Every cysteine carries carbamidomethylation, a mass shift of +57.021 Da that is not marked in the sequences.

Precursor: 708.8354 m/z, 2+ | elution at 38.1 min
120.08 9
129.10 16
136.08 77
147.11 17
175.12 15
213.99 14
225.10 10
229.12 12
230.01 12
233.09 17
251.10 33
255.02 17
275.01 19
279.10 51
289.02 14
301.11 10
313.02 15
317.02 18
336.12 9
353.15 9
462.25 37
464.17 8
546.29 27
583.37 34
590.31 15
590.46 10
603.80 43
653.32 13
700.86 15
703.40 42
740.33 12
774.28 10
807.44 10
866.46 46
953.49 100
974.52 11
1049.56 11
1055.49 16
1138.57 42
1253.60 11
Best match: YDGQSYLQSVEK (confidence 99%)
Modified residues: none
Theoretical neutral mass: 1415.6569 Da
Observed mass: 1415.656 Da
Residues whose order the peaks leave open: S9-E11
Ions assigned: y1-H2O at 129.10, imm(Y) at 136.08, y1 at 147.11, internal VE at 229.12, a2 at 251.10, b2 at 279.10, internal DGQ at 301.11, b3 at 336.12, y4 at 462.25, b4 at 464.17, y5 at 590.31, y6 at 703.40, y7 at 866.46, y8 at 953.49, y10 at 1138.57, y11 at 1253.60

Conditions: This one is from Homo sapiens. MS/MS fragmentation: HCD.